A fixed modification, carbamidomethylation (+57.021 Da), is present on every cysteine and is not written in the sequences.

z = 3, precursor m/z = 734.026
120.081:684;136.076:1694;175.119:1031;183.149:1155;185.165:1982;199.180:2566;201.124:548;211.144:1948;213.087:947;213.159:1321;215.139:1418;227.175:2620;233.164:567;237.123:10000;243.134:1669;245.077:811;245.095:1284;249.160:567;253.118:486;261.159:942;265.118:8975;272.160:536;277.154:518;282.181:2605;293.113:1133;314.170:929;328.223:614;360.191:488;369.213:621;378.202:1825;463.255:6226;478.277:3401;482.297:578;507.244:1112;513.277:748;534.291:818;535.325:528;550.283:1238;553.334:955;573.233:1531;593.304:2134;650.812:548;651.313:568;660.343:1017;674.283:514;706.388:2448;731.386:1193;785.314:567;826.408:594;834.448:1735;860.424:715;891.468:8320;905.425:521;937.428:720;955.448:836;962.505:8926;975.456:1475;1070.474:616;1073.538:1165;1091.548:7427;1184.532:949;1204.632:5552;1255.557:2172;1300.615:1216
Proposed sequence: LLTPM(+15.99)VNDPDLDEAFSHAAK
Probability: 90%
Competing matches: none
Mods: oxidation on M5 | Protein's organism: Mycobacterium tuberculosis | Residues whose order the peaks leave open: P4-D8, P9-L11, S16-K20
Peak assignments: immonium F (120.08) | a2 (199.18) | y2-17 (201.12) | b2 (227.18) | y3-17 (272.16) | b3 (328.22) | y5 (513.28) | y12^2 (650.81) | y12^2 isotope (651.31) | y6 (660.34) | y7 (731.39) | y8 (860.42) | y9 (975.46) | y12 (1300.62)
Probably mixed in: TYLEAGQIDGFVR (2+), giving y1 (175.12) | b2 (265.12) | b3 (378.20) | y4 (478.28) | b4 (507.24) | y5 (593.30) | y6 (706.39) | y7 (834.45) | y8 (891.47) | y9 (962.51) | y10 (1091.55) | y11 (1204.63)

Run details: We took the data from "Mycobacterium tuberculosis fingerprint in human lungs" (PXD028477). The study covers Homo sapiens and Mycobacterium tuberculosis H37Rv. Conditions of this sample: material: exhaled breath condensate; extract: total protein, trypsin digest. The digestion used trypsin. Instrument for these spectra: Q Exactive HF-X.